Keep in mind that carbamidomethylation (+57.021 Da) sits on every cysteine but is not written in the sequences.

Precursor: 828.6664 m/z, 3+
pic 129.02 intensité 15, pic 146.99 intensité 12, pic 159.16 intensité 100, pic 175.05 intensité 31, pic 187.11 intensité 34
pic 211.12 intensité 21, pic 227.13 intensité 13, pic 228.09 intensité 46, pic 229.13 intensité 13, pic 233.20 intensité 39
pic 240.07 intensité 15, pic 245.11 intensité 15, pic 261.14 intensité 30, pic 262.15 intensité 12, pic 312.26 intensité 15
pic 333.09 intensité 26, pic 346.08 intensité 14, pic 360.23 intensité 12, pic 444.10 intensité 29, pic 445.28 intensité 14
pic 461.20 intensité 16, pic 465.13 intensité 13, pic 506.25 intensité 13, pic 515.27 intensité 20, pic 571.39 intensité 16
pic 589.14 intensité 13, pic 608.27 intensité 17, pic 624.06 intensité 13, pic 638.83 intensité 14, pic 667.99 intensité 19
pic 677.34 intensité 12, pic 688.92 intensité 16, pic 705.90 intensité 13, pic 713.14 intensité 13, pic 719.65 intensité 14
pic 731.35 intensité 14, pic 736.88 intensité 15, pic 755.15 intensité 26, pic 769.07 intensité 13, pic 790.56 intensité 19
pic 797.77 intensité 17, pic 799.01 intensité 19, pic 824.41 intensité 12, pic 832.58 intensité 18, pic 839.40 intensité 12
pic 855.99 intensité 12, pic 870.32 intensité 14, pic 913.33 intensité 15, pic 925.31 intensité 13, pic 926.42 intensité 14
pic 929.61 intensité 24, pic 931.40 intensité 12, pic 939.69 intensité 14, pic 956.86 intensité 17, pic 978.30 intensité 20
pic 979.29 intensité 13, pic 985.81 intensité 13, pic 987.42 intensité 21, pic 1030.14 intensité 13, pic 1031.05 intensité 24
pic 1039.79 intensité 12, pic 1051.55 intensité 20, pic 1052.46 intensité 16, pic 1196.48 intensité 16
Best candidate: LFVQDDDDELDS(ph)SSDDFQDAK 50%; or LFVQDDDDELDSS(ph)SDDFQDAK 40%; or LFVQDDDDELDSSS(ph)DDFQDAK 10%
From protein: Vacuolar import and degradation protein 27 (VID27, P40157)
Protein's organism: Saccharomyces cerevisiae
Measured neutral mass: 2482.977 Da
Ions assigned (first sequence):
m/z 146.99: y1 +K
m/z 333.09: y3 +DA
m/z 461.20: y4 +Q
m/z 608.27: y5 +F
m/z 925.31: y8 +SDD
m/z 769.07: y13++
m/z 261.14: b2 +LF
m/z 360.23: b3 +V
m/z 736.88: b12++
m/z 129.02: y1-H2O
m/z 1196.48: y11-H3PO4
m/z 931.40: b8-NH3
m/z 731.35: b13-H3PO4++
m/z 832.58: b15-H3PO4++
m/z 233.20: a2

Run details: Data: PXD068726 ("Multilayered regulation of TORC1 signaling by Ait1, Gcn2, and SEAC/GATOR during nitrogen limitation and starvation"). Derived from Saccharomyces cerevisiae. The study examines how the TORC1 regulators Ait1, Gcn2 and SEAC/GATOR tune TORC1 signalling in budding yeast as cells shift from glutamine to proline medium and then to complete nitrogen starvation. Phosphoproteomics, with total protein measured from the enrichment flow-through, is compared across mutant strains and nitrogen conditions. Proteins were cut into peptides with trypsin. MS used: Orbitrap Fusion Lumos. Low-resolution MS/MS; allow 0.5 m/z on fragment masses.